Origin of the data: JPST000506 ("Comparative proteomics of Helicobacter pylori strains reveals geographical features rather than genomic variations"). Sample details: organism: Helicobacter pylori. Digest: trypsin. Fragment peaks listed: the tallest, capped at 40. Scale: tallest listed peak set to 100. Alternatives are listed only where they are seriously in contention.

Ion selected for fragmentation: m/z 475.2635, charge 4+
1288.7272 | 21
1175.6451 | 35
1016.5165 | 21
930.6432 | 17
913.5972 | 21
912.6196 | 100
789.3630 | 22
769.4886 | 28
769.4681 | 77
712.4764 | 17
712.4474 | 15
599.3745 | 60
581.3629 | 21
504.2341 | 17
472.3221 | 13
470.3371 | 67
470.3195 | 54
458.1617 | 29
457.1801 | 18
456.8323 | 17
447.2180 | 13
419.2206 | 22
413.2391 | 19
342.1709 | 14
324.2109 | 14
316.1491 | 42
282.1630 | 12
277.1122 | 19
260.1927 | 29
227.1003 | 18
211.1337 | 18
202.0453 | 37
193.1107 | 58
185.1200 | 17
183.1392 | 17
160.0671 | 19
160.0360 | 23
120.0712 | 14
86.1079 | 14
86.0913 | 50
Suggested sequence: IALDFGN[+0.9840]GVGALGLEPILK
Probability correct: 80%
Also possible: n/a
Neutral mass: 1897.025 Da
Marked peaks:
- 260.1927: y2
- 413.2391: b4
- 470.3371: y4
- 581.3629: y5-H2O
- 599.3745: y5
- 712.4474: y6
- 769.4886: y7
- 789.3630: b8
- 1016.5165: b11